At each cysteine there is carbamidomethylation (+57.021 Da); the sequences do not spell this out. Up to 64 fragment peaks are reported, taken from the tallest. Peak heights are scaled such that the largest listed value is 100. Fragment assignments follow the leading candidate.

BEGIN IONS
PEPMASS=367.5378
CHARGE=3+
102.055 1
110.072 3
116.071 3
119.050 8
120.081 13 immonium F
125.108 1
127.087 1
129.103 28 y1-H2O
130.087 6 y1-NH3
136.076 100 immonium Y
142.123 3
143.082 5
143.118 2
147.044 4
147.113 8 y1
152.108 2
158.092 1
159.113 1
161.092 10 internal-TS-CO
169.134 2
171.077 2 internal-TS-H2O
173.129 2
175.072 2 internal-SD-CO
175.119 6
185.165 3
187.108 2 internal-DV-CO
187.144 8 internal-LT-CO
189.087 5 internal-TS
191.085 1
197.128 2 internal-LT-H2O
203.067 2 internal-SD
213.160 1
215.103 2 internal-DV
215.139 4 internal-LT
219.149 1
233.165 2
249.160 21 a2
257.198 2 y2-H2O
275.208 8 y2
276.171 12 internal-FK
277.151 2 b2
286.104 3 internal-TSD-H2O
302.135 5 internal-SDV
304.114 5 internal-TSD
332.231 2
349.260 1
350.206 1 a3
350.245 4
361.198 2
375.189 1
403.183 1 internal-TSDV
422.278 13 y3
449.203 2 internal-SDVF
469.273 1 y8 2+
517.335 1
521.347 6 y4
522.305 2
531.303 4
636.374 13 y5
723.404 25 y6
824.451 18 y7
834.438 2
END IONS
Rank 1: YLTSDVFKK [very high, 99%]
PTMs: none
Formula: C52H81N11O15
Error: +0.2 ppm
Intensity explained: 82%
From protein: Arginine kinase (Tb09.160.4590, Q38EU9)
Protein's organism: Trypanosoma brucei
Order not shown by the fragments: none

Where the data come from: Origin (species): Trypanosoma brucei. Conditions of this sample: material: cells; time: bloodstream form. The protease used was trypsin. Analysis was carried out on Q Exactive. These are deconvoluted peaks, so an ion of higher charge, the precursor included, can appear at its 1+ m/z.